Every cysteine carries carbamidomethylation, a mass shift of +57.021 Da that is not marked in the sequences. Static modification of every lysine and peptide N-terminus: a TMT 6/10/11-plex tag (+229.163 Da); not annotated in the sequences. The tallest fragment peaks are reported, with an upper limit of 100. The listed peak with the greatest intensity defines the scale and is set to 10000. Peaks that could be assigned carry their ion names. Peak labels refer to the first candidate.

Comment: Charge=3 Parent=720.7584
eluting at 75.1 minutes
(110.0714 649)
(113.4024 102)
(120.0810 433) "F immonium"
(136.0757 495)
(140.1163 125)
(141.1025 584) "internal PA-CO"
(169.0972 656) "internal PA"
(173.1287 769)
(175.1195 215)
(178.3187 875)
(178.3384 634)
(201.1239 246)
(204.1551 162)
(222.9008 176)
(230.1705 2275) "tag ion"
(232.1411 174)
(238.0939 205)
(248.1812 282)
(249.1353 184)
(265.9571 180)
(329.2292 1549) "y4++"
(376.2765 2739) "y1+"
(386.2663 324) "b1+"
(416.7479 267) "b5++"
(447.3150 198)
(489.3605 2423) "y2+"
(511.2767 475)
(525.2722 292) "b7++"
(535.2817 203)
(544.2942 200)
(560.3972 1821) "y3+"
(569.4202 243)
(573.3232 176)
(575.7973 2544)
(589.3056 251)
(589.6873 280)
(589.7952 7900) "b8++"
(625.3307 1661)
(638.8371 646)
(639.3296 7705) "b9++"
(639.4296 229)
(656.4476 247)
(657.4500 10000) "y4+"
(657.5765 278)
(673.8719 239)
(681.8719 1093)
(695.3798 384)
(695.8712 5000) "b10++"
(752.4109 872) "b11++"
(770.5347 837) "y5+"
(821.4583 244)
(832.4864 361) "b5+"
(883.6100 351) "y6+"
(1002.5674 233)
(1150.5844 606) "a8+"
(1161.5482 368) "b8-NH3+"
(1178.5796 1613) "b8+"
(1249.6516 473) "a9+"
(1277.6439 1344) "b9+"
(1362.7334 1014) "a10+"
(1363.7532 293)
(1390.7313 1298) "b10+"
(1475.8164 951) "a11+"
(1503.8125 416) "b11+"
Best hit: RFGLEGCEVLIPALK [0.99]
Modifications: only the fixed ones; Elemental formula: C93[13C]8H168N22[15N]2O25S; Precursor error: -0.4 ppm; Source protein: 2-oxoglutarate dehydrogenase complex component E1 (OGDH, Q02218); Residues: 277-291; Taxon: Homo sapiens

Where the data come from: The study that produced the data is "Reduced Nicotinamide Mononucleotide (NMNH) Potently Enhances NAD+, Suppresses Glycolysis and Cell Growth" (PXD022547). This sample is of Homo sapiens origin. The sample: material: cultured cells. The peptides result from digestion with trypsin. Spectra were acquired by HCD fragmentation; the instrument was Orbitrap Fusion Lumos.